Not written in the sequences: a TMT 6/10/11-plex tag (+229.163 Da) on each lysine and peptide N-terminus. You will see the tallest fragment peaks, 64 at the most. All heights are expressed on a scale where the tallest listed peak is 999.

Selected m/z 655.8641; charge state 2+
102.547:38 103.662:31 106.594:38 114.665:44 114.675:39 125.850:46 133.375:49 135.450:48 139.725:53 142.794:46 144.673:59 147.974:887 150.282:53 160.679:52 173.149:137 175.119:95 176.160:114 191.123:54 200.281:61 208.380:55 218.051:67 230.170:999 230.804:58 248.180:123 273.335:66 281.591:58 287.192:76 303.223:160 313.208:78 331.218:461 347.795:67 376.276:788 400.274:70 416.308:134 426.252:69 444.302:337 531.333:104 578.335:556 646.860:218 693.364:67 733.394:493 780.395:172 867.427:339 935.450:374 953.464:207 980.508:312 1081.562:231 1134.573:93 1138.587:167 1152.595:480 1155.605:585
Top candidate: TLSSDSDK (99%)
Modifications: only the fixed ones
Calculated monoisotopic mass: 1309.7131 Da
Precursor error: +0.4 ppm
Explained intensity: 55%
Measured neutral mass: 1309.714 Da
Interpreted peaks: 230.17: cleaved tag; 303.22: a1; 331.22: b1; 376.28: y1; 416.31: a2; 444.30: b2; 531.33: b3; 578.34: y3; 646.86: precursor-H2O++; 693.36: y4; 733.39: b5; 780.40: y5; 867.43: y6; 935.45: b7; 980.51: y7

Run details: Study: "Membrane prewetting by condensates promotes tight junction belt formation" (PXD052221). Source organism: Canis lupus familiaris. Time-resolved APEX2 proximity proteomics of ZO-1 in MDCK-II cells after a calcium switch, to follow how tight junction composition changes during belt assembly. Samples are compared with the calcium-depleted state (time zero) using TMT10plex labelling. Recorded for this sample: strain: MDCK-II. The peptides come from proteins digested with trypsin. MS/MS acquired on Orbitrap Fusion Lumos.